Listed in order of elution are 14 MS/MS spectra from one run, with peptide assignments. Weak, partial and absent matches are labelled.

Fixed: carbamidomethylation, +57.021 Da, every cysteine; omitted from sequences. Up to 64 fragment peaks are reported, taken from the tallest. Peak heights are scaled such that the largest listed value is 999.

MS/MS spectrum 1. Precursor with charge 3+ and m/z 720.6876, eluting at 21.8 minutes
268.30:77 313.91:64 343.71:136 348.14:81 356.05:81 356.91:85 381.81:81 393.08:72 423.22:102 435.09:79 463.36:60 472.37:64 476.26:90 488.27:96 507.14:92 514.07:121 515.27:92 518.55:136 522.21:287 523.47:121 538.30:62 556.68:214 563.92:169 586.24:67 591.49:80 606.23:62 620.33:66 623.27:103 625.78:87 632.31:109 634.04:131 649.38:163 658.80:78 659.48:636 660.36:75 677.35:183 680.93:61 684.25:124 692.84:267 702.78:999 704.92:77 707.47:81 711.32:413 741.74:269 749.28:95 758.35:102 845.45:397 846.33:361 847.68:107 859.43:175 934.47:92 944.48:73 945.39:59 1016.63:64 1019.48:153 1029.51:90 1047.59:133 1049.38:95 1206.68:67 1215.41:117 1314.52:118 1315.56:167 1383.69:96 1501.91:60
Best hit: LAEMREETSPAVSVHSSSGGK with an M+1 precursor
Match confidence: secure, 99%
Next best: none
Residues the ladder does not order: L1-E7, T8-S9, P10-A11, G19-K21
Peaks accounted for: 348.14 y(4), 435.09 y(5), 522.21 y(6), 659.48 y(7), 758.35 y(8), 845.45 y(9), 423.22 y(9)^2, 944.48 y(10), 556.68 y(12)^2, 859.43 b(7), 1047.59 b(9), 1215.41 b(11), 1314.52 b(12), 634.04 b(18)^3, 591.49 y(13)-H2O^2, 1029.51 b(9)-H2O, 563.92 b(10)-H2O^2, 1383.69 b(13)-H2O, 1019.48 a(9), 660.36 y(7) iso1

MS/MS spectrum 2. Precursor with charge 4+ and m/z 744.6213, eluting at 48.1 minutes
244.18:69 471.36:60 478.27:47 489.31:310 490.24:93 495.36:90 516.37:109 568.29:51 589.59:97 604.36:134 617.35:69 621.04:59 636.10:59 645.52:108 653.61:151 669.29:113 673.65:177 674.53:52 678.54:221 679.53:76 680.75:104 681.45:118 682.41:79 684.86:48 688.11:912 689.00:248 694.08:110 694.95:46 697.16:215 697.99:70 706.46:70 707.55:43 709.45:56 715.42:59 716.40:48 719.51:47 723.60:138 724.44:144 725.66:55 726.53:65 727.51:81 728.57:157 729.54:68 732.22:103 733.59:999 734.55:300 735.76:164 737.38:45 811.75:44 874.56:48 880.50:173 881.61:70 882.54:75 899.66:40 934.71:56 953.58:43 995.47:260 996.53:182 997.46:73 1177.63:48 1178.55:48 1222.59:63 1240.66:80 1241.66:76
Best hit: SSYYVDIHVIQSVPPSNVNRDDTGSPK with an M+1 precursor
Match confidence: probable, 95%
Next best: none
Residues the ladder does not order: S1-D6, I7-I10, S12-P14, S16-R20, T23-S25, P26-K27
Peaks accounted for: 244.18 y(2), 489.31 y(5), 604.36 y(6), 719.51 y(7), 645.52 y(12)^2, 694.08 y(13)^2, 899.66 y(17)^2, 715.42 b(6), 1177.63 b(10), 589.59 b(10)^2, 653.61 b(11)^2, 733.59 y(14)-H2O^2, 688.11 b(12)-H2O^2, 495.36 y(9)^2 or y(14)^3, 697.16 b(12)^2 or b(6)-H2O, 490.24 y(5) iso1

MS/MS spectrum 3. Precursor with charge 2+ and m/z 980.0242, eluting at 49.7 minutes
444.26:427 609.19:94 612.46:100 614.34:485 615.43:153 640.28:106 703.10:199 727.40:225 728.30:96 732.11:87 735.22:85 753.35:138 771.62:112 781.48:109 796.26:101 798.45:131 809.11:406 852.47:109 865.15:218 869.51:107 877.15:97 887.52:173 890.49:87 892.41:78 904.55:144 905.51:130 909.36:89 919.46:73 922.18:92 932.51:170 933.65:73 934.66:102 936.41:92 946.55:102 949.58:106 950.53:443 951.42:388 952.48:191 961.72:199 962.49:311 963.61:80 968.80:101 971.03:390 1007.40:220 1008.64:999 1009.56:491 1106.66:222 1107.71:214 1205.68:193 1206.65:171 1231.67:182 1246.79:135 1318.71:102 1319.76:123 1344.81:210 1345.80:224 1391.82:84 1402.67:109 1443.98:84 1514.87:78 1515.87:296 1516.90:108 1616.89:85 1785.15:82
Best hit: VIEPDGTTHPLAIGLPGDR with an M+1 precursor
Match confidence: secure, 99%
Next best: none
Residues the ladder does not order: V1-E3, P4-D5, G6-T7, T8-H9, P10-L11, G14-L15, P16-D18
Peaks accounted for: 444.26 y(4), 614.34 y(6), 727.40 y(7), 798.45 y(8), 1008.64 y(10), 1246.79 y(12), 703.10 y(14)^2, 1616.89 y(16), 809.11 y(16)^2, 950.53 b(9), 1231.67 b(12), 1344.81 b(13), 1514.87 b(15), 892.41 b(18)^2, 781.48 y(8)-NH3, 932.51 b(9)-H2O, 615.43 y(6) iso1, 728.30 y(7) iso1, 933.65 b(9)-H2O iso1, 1009.56 y(10) iso1

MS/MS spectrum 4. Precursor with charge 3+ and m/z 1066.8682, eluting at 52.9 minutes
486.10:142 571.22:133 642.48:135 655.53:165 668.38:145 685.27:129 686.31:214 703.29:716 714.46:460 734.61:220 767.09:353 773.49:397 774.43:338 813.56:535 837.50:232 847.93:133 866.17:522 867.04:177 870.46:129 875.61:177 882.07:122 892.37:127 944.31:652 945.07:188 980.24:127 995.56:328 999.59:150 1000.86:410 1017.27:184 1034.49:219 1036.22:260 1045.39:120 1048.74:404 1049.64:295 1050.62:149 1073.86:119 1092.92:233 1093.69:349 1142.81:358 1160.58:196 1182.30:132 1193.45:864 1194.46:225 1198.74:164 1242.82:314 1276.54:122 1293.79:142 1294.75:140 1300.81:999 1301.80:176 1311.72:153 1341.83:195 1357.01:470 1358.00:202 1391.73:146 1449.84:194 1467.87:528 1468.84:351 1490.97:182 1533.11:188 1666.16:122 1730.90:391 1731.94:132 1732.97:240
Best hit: LADGELDVTVNALRPTPSSTSPTTAPDKEQS with an M+1 precursor
Match confidence: secure, 98%
Next best: none
Residues the ladder does not order: L1-E5, L6-D7, P15-T16, S18-T20, S21-T23, P26-S31
Peaks accounted for: 703.29 y(6), 774.43 y(7), 875.61 y(8), 1160.58 y(11), 767.09 y(15)^2, 1730.90 y(17), 866.17 y(17)^2, 944.31 y(18)^2, 1000.86 y(19)^2, 1036.22 y(20)^2, 1092.92 y(21)^2, 1142.81 y(22)^2, 1193.45 y(23)^2, 1242.82 y(24)^2, 1357.01 y(26)^2, 714.46 b(7), 813.56 b(8), 1198.74 b(12), 1311.72 b(13), 1467.87 b(14), 734.61 b(14)^2, 882.07 b(17)^2, 995.56 b(10)-H2O, 1293.79 b(13)-H2O, 1449.84 y(28)^2 or b(14)-H2O, 1468.84 b(14) iso1, 1731.94 y(17) iso1

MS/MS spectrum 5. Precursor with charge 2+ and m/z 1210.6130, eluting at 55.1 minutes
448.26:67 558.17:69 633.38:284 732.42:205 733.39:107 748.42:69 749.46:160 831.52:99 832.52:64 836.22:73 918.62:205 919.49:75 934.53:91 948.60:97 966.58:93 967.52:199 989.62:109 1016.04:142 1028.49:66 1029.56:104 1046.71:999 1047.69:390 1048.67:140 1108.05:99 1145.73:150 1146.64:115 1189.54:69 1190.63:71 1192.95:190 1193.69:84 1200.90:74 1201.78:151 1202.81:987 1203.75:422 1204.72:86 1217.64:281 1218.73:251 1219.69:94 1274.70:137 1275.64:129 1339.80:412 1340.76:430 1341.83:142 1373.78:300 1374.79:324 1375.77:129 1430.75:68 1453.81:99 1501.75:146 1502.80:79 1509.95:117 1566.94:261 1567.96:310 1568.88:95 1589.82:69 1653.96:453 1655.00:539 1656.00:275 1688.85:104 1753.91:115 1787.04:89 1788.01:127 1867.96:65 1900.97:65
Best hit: FGGGAYNVSGGLHGVGASVVNAVSSR with an M+1 precursor
Match confidence: probable, 90%
Next best: FGGGAYN(+0.98)VSGGLHGVGASVVNAVSSR [outside chance, 10%]
The 1 Da shift has two readings: isotope or deamidation.
Residues the ladder does not order: F1-V8, V23-R26
Peaks accounted for (top candidate): 448.26 y(4), 633.38 y(6), 732.42 y(7), 831.52 y(8), 918.62 y(9), 989.62 y(10), 1046.71 y(11), 1145.73 y(12), 1202.81 y(13), 1339.80 y(14), 1509.95 y(16), 1566.94 y(17), 1653.96 y(18), 967.52 b(11), 1217.64 b(13), 1274.70 b(14), 1373.78 b(15), 1430.75 b(16), 1501.75 b(17), 1787.04 b(20), 1900.97 b(21), 1029.56 y(11)-NH3, 748.42 b(8)-H2O, 749.46 b(8)-NH3, 733.39 y(7) iso1, 832.52 y(8) iso1, 919.49 y(9) iso1, 1047.69 y(11) iso1, 1146.64 y(12) iso1, 1203.75 y(13) iso1, 1218.73 b(13) iso1, 1275.64 b(14) iso1, 1340.76 y(14) iso1, 1374.79 b(15) iso1, 1502.80 b(17) iso1, 1567.96 y(17) iso1, 1655.00 y(18) iso1

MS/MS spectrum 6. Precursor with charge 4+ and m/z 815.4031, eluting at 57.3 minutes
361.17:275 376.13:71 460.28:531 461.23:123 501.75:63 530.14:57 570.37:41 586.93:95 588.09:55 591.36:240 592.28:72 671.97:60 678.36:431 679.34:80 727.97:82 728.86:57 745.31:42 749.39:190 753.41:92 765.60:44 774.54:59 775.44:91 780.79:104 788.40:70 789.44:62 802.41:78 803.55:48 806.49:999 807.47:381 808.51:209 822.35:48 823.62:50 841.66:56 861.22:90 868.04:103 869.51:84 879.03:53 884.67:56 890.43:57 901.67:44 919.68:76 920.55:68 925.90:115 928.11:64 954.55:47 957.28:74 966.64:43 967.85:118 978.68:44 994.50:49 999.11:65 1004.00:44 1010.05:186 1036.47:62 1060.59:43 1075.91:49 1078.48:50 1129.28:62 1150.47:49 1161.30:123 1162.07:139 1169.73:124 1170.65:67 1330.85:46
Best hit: LGAHLAPGTTVM(+15.99)HEGFVNFNAGTLGASMVEGR with an M+1 precursor
Match confidence: favoured, 70%
Next best: LGAHLAPGTTVM(+15.99)HEGFVN(+0.98)FNAGTLGASMVEGR [outside chance, 10%]
The 1 Da shift has two readings: isotope or deamidation.
Peaks accounted for (top candidate): 361.17 y(3), 460.28 y(4), 591.36 y(5), 678.36 y(6), 749.39 y(7), 806.49 y(8), 978.68 y(19)^2, 868.04 b(17)^2, 727.97 b(21)^3, 788.40 y(8)-H2O, 1060.59 y(11)-NH3, 780.79 y(22)^3 or b(23)^3, 1161.30 b(23)-H2O^2 or y(22)-H2O^2, 461.23 y(4) iso1, 592.28 y(5) iso1, 679.34 y(6) iso1, 807.47 y(8) iso1

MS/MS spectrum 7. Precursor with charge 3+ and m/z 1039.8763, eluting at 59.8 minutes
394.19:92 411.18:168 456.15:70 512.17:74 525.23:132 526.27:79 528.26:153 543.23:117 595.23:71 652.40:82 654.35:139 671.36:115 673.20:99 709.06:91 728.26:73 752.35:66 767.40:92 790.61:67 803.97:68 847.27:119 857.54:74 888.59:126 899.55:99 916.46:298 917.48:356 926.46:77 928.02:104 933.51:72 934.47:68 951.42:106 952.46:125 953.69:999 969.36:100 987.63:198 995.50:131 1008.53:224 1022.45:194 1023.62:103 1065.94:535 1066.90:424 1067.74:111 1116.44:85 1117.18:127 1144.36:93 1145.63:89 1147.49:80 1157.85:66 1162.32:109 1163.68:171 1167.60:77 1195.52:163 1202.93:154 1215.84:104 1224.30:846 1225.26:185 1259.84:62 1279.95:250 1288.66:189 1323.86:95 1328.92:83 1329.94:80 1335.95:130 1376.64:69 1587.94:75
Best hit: EMPNAQGGTTPGGIISAEAPIHVSN(+0.98)VQLVTK
Match confidence: favoured, 75%
Next best: EMPNAQGGTTPGGIISAEAPIHVSNVQ(+0.98)LVTK [outside chance, 15%]
Peaks accounted for (top candidate): 1335.95 y(12), 803.97 y(15)^2, 1116.44 y(22)^2, 1167.60 y(23)^2, 1195.52 y(24)^2, 1224.30 y(25)^2, 1288.66 y(26)^2, 1323.86 y(27)^2, 543.23 b(5), 671.36 b(6), 728.26 b(7), 1008.53 y(20)-H2O^2, 525.23 b(5)-H2O, 767.40 b(8)-H2O, 969.36 b(10)-H2O, 847.27 y(16)^2 or b(18)-H2O^2, 1065.94 b(22)^2 or y(21)^2

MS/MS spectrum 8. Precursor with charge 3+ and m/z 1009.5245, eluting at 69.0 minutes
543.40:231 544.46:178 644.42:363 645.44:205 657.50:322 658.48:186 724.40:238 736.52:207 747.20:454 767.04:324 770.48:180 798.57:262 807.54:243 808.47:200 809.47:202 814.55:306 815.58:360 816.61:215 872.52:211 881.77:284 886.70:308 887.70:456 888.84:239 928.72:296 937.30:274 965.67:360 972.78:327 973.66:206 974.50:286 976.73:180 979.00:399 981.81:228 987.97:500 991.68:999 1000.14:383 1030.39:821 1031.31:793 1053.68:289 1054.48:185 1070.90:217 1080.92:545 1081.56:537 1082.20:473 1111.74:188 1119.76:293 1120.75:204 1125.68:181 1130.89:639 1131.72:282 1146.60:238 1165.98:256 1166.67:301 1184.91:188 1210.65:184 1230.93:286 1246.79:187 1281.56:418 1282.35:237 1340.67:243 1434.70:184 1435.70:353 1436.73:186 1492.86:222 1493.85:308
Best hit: KIHVEQPAAQDDLSPFEFSDLGQALLR with an M+2 precursor
Match confidence: probable, 90%
Next best: none
Residues the ladder does not order: K1-I2, H3-A9, Q10-S14, F16-E17, G22-R27
Peaks accounted for: 657.50 y(6), 770.48 y(7), 972.78 y(9), 1119.76 y(10), 1492.86 y(13), 747.20 y(13)^2, 928.72 y(25)^3, 974.50 b(9), 767.04 b(14)^2, 815.58 b(15)^2, 1070.90 b(19)^2, 1184.91 b(21)^2, 973.66 y(9) iso1, 1120.75 y(10) iso1

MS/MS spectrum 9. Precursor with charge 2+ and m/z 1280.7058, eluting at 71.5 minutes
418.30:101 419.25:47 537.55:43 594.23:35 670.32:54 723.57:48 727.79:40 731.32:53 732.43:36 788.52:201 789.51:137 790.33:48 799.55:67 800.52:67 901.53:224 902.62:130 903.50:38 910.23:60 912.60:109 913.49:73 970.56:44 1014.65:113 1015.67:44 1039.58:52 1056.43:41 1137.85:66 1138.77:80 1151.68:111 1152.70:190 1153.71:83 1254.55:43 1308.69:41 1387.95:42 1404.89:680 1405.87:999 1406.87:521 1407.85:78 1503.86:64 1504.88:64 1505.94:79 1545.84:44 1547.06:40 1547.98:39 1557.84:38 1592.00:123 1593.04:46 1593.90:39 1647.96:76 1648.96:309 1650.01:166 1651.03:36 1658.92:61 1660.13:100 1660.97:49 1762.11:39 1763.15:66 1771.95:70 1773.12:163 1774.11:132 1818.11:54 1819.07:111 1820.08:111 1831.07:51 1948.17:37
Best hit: LAALMLEGLGSVPGVHILGPTDATAR with an M+1 precursor
Match confidence: probable, 90%
Next best: none
Residues the ladder does not order: L1-A3, L4-E7, G10-S11, P13-V15, P20-D22, A23-R26
Peaks accounted for: 418.30 y(4), 731.32 y(7), 788.52 y(8), 901.53 y(9), 1014.65 y(10), 1151.68 y(11), 1404.89 y(14), 1503.86 y(15), 1647.96 y(17), 1818.11 y(19), 1152.70 y(23)^2, 799.55 b(8), 912.60 b(9), 1545.84 b(16), 1658.92 b(17), 1771.95 b(18), 1387.95 y(14)-NH3, 1039.58 b(11)-NH3, 1137.85 b(12)-H2O, 902.62 y(9) iso1, 913.49 b(9) iso1, 1015.67 y(10) iso1, 1504.88 y(15) iso1

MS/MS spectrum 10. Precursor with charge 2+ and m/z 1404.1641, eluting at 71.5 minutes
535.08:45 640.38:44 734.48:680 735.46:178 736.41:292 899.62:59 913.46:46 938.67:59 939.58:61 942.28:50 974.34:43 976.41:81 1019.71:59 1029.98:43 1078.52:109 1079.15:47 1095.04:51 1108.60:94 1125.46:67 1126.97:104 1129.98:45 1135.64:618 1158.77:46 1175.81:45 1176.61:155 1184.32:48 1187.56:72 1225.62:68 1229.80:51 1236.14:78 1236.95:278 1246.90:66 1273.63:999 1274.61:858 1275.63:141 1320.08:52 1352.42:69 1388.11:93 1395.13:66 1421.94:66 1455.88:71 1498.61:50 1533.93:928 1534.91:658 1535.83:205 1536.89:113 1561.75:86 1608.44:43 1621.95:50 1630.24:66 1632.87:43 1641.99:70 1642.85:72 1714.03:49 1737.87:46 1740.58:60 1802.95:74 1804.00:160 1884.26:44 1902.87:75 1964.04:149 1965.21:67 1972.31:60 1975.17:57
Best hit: GYDSDN(+0.98)PRVPGDVGMAGVAVDSILDMR
Match confidence: favoured, 70%
Next best: GYDSDNPRVPGDVGMAGVAVDSILDMR with an M+1 precursor [outside chance, 10%]
The 1 Da shift has two readings: isotope or deamidation.
Peaks accounted for (top candidate): 734.48 y(6), 1019.71 y(9), 1175.81 y(11), 1533.93 y(15), 1802.95 y(18), 1078.52 y(21)^2, 1135.64 y(22)^2, 1236.95 y(24)^2, 1561.75 b(15), 1632.87 b(16), 1395.13 prec-H2O^2, 735.46 y(6) iso1, 1534.91 y(15) iso1

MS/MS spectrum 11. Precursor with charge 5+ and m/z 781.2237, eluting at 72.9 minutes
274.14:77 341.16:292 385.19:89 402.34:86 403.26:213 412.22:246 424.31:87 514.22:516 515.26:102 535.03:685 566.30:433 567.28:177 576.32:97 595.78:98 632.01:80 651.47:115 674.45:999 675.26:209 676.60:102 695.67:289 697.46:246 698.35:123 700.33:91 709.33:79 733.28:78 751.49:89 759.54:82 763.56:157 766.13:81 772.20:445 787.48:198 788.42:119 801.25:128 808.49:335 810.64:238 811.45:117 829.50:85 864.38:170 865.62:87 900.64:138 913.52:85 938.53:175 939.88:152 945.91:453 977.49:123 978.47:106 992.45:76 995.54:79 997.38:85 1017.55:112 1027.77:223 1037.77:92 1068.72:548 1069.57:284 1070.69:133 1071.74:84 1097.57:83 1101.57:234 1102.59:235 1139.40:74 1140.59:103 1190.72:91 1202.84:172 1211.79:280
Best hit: KLDPDGHVVVVTFWPHPLTVLAPDQAPALLCPLER with an M+1 precursor
Match confidence: probable, 85%
Next best: none
Residues the ladder does not order: K1-H7, V8-H16, P17-A22, P23-A26, P27-A28, P32-R35
Peaks accounted for: 514.22 y(4), 674.45 y(5), 787.48 y(6), 900.64 y(7), 1068.72 y(9), 535.03 y(9)^2, 1037.77 y(19)^2, 763.56 b(7), 1211.79 b(22)^2, 808.49 b(22)^3, 1202.84 b(22)-H2O^2, 515.26 y(4) iso1, 675.26 y(5) iso1, 788.42 y(6) iso1, 1069.57 y(9) iso1

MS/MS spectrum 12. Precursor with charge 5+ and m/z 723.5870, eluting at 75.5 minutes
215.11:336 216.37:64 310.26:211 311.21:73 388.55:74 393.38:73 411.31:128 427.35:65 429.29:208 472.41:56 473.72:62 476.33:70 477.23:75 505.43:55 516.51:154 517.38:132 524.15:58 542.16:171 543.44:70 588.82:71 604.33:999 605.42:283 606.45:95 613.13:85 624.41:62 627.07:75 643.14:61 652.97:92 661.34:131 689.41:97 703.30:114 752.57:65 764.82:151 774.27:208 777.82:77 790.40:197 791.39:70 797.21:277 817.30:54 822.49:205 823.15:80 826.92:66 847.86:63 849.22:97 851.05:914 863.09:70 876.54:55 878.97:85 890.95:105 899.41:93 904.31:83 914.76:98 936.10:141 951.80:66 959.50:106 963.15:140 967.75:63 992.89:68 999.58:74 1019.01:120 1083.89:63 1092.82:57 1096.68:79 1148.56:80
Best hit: LTITMTFDELKPTLDQAYKDIASQVSVPGFRK with an M+1 precursor
Match confidence: probable, 85%
Next best: none
Residues the ladder does not order: L1-T2, I3-T4, M5-T6, F7-K11, P12-V25, P28-K32
Peaks accounted for: 604.33 y(5), 703.30 y(6), 790.40 y(7), 774.27 y(21)^3, 215.11 b(2), 429.29 b(4), 661.34 b(6), 999.58 y(9)-H2O, 310.26 b(3)-H2O, 411.31 b(4)-H2O, 1096.68 b(19)-H2O^2, 605.42 y(5) iso1, 791.39 y(7) iso1

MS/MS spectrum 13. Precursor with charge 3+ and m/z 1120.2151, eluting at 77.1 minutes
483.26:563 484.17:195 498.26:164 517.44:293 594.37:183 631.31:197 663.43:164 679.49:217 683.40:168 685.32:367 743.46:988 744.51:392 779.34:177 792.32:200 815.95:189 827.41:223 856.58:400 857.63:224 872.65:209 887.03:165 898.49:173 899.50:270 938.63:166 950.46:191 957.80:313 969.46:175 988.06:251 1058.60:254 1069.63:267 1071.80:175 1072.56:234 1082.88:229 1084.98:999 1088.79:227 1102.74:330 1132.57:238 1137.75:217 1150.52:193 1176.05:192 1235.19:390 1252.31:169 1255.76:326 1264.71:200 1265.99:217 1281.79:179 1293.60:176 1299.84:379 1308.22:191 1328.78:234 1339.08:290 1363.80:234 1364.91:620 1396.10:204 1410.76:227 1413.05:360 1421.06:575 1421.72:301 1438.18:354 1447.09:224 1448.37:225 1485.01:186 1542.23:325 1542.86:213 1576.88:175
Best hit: no peptide assigned

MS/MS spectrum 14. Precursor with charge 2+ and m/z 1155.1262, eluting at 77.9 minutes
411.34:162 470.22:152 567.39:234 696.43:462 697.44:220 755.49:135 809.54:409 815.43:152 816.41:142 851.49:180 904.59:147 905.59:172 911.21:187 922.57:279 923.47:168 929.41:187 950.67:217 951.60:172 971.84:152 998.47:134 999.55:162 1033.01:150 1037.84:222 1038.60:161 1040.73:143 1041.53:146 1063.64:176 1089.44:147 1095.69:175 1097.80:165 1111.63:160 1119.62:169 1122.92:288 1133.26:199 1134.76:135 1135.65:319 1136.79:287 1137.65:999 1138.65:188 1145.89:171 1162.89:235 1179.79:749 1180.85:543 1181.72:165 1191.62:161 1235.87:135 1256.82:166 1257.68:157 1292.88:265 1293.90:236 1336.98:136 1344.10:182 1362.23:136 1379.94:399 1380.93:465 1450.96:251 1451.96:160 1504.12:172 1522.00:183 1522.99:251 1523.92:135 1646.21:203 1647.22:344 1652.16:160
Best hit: IDWATAEAASLGSLLIEGVHVR with an M+1 precursor
Match confidence: secure, 99%
Next best: none
Residues the ladder does not order: I1-D2, W3-E7, G12-L14, G18-V19, H20-R22
Peaks accounted for: 411.34 y(3), 567.39 y(5), 696.43 y(6), 809.54 y(7), 922.57 y(8), 1179.79 y(11), 1292.88 y(12), 1379.94 y(13), 1450.96 y(14), 1522.00 y(15), 1040.73 y(20)^2, 929.41 b(9), 904.59 y(8)-H2O, 905.59 y(8)-NH3, 998.47 b(10)-H2O, 1111.63 b(11)-H2O, 1145.89 prec-H2O^2, 697.44 y(6) iso1, 923.47 y(8) iso1, 1180.85 y(11) iso1, 1293.90 y(12) iso1, 1451.96 y(14) iso1

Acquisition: The sample was taken from Cutibacterium granulosum DSM 20700. Proteins were digested with trypsin. Mass spectrometer: Orbitrap Fusion Lumos. Fragmentation method: CID. MS2 resolution: low (0.5 m/z tolerance).